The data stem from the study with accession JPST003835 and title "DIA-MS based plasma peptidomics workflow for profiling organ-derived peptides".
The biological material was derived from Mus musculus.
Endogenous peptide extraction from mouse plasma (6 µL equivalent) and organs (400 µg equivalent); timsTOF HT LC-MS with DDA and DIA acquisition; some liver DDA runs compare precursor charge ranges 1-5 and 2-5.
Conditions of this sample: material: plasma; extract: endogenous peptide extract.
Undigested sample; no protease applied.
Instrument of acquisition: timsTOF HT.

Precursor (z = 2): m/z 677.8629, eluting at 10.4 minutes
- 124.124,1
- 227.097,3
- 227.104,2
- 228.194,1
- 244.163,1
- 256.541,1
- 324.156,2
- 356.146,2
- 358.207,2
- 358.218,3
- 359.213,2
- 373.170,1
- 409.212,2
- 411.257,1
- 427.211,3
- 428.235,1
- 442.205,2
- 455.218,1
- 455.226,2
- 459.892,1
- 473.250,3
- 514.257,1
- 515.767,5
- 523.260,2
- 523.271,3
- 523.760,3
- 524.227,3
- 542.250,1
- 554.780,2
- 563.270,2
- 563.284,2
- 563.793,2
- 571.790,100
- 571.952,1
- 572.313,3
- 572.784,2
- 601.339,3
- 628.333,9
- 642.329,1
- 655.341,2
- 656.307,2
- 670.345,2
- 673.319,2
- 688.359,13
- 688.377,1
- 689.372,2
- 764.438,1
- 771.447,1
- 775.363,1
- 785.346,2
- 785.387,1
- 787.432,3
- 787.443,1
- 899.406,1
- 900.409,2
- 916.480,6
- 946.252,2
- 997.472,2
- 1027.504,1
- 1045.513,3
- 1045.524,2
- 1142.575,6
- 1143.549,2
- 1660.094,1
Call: VLPEEVSKDNPK [confident, 99%]
Formula: C59H99N15O21
Organism: Mus musculus
Measured neutral mass: 1353.711 Da
Order not shown by the fragments: K8-D9, P11-K12
Ions assigned:
m/z 571.790: y10 2+
m/z 688.359: y6
m/z 628.333: y11 2+
m/z 1142.575: y10
m/z 916.480: y8
m/z 601.339: y5
m/z 1045.513: y9
m/z 787.432: y7
m/z 227.104: internal-PE
m/z 455.226: y4-H2O
m/z 356.146: internal-PEE
m/z 358.207: y3
m/z 523.260: y9 2+
m/z 563.270: y10-NH3 2+
m/z 670.345: y6-H2O
m/z 514.257: y9-H2O 2+
m/z 1027.504: y9-H2O
m/z 542.250: internal-PEEVS
m/z 244.163: y2